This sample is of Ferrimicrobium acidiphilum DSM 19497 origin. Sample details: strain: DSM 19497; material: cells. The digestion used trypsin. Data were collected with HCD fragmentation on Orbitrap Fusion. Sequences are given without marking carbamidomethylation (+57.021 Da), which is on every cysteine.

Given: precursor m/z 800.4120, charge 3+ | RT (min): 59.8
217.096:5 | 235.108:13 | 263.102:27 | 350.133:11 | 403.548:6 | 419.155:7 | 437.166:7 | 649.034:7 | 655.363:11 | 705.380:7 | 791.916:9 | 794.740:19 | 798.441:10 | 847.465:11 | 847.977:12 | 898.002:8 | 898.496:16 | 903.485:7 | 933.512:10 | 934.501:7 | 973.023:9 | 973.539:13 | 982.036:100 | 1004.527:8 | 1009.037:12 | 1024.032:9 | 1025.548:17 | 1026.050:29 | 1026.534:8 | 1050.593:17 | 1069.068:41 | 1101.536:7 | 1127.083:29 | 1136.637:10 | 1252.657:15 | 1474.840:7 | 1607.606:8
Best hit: FDSSPATVILDHTQLQQLTER [90%]
Molecular formula: C104H167N29O36; Explained intensity: 55%; Bond coverage: 5 of 20; Organism: Ferrimicrobium acidiphilum; Measured neutral mass: 2398.214 Da
Marked peaks: 235.11 a2, 263.10 b2, 350.13 b3, 419.16 b4-H2O, 437.17 b4, 794.74 p-NH3³⁺, 847.47 y14²⁺, 933.51 y16²⁺, 973.02 y17-H2O²⁺, 982.04 y17²⁺, 1025.55 y18²⁺, 1026.05 y18²⁺ iso1, 1069.07 y19²⁺